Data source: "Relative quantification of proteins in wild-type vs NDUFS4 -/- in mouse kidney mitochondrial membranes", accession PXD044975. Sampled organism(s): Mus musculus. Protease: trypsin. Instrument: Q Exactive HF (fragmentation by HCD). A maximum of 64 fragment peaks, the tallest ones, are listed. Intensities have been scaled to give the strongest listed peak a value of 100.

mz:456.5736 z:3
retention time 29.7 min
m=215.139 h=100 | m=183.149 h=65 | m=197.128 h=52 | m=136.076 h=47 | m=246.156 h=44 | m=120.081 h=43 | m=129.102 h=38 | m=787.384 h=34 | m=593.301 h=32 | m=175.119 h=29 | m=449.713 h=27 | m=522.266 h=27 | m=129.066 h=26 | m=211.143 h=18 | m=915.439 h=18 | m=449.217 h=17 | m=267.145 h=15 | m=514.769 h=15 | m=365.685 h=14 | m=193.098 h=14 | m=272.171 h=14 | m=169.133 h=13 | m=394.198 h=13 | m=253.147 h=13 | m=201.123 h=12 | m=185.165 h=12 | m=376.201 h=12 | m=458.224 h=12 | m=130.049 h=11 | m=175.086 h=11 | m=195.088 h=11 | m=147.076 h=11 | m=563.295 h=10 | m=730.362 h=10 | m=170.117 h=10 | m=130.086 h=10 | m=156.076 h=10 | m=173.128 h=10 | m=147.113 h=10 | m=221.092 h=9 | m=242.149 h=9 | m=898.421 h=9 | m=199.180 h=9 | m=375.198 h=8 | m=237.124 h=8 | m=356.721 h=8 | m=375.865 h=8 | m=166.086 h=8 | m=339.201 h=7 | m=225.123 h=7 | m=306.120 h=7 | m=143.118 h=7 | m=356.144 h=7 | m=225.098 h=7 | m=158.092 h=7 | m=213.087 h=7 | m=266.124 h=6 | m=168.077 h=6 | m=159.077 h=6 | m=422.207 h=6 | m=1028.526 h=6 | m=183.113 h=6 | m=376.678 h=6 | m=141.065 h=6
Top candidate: EIPLQGHAFEAR
Confidence: near certain
Mods: none | Molecular formula: C61H94N18O18 | Theoretical neutral mass: 1366.6993 Da | Bonds covered: 10 of 11 | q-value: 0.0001 | Organism: Mus musculus | Peptide ends: one end was not made by the enzyme | Stretches of unproven order: E1-I2
Matched peaks: imm. F = 120.081, y1-NH3 = 158.092, y1 = 175.119, internal IP-CO = 183.149, internal GH = 195.088, internal IP = 211.143, a2 = 215.139, b2-H2O = 225.123, internal LQ = 242.149, y2 = 246.156, internal GHA = 266.124, internal PLQ = 339.201, y6^2 = 365.685, y3 = 375.198, y10^3 = 375.865, y7^2 = 394.198, y8-H2O^2 = 449.217, y8-NH3^2 = 449.713, y8^2 = 458.224, y9^2 = 514.769, y4 = 522.266, y10^2 = 563.295, y5 = 593.301, y6 = 730.362, y7 = 787.384, y8-NH3 = 898.421, y8 = 915.439, y9 = 1028.526